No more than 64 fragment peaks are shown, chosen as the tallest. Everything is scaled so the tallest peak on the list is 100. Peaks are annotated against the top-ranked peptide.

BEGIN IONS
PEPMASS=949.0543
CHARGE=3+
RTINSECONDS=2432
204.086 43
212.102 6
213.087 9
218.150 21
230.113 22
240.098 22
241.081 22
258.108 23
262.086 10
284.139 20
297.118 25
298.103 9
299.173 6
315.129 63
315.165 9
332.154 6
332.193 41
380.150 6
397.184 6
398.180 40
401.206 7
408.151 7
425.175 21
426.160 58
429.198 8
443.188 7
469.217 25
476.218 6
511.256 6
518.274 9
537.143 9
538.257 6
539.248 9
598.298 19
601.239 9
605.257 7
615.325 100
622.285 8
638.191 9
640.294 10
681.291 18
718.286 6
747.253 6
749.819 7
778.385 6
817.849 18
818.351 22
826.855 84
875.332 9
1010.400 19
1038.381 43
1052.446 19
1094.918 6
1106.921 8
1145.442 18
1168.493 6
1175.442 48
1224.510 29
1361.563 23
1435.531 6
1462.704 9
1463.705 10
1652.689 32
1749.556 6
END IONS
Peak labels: y2 +AK = 218.150, y3 +N = 332.193, y4 +W = 518.274, y5 +P = 615.325, y6 +Y = 778.385, y10 = 1224.510, y11 +H = 1361.563, y11^2 = 681.291, y12^2 +H = 749.819, y14 +PG = 1652.689, y14^2 = 826.855, y18^2 = 1094.918, y19^2 +T = 1145.442, b2 +QE = 258.108, b3 +G = 315.129, b4 +Q = 443.188, y3-17 = 315.165, y5-17 = 598.298, y14-18^2 = 817.849, y14-17^2 = 818.351, b2-18 = 240.098, b2-17 = 241.081, b3-18 = 297.118, b3-17 = 298.103, b4-18 = 425.175, b4-17 = 426.160, b5-18 = 538.257, b5-17 = 539.248, b6-17 = 640.294, b10-18 = 1175.442, b19-18^2 = 1106.921, a2 = 230.113, internal DP = 213.087, internal TC(+57.02) = 262.086, internal PW = 284.139, internal GQL = 299.173, internal PWN = 398.180, internal PGHH = 429.198, internal PWNA = 469.217, internal LTC(+57.02)T = 476.218, internal C(+57.02)TC(+57.02)D = 537.143
Peptide call: QEGQLTC(+57.02)TC(+57.02)DPGHHGDNC(+57.02)YPWNAK, probability 99%
Elemental formula: C117H169N37O41S3; Precursor mass error: -1.0 ppm; Share of listed intensity explained: 79%; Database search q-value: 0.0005; Precursor neutral mass: 2844.141 Da; Residues the ladder does not order: Q1-E2, C7-D10, P11-G12, G15-C18, A23-K24

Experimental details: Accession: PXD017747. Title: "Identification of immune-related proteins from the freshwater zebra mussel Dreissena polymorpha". Organism(s): Dreissena polymorpha. The digestion used trypsin. Spectra from Q Exactive HF.